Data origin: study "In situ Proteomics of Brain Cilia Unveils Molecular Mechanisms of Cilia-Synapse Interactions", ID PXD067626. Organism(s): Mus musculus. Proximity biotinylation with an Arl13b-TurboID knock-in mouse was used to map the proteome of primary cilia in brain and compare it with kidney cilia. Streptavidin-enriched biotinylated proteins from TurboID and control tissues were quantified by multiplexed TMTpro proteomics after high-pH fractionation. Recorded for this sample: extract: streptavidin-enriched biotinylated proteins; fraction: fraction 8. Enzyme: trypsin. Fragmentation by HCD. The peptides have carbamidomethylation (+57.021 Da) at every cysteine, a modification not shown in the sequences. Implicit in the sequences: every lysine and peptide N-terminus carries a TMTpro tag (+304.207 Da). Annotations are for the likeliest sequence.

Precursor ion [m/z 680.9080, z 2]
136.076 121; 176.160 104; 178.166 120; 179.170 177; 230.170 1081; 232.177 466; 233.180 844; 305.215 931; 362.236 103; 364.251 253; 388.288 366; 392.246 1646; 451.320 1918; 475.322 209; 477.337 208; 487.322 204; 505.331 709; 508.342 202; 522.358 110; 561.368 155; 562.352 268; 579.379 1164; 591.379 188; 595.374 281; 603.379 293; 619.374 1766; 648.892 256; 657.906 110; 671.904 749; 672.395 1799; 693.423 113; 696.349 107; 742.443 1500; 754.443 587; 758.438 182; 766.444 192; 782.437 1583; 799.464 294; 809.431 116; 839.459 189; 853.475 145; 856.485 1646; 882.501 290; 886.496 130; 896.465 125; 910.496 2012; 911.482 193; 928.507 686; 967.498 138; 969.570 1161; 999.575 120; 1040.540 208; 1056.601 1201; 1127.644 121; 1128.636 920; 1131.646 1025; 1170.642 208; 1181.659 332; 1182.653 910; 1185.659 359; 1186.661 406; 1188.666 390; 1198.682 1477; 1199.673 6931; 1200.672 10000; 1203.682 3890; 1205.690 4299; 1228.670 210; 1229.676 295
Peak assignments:
451.320	y1 +K
508.342	y2 +G
595.374	y3 +S
758.438	y4 +Y
886.496	y5 +Q
999.575	y6 +L
362.236	b1 +G
475.322	b2 +L
603.379	b3 +Q
766.444	b4 +Y
853.475	b5 +S
910.496	b6 +G
882.501	a6
671.904	prec-H2O++
672.395	prec-NH3++
136.076	imm Y
305.215	cleaved tag
Peptide call: GLQYSGK - favoured
Measured neutral mass: 1359.801 Da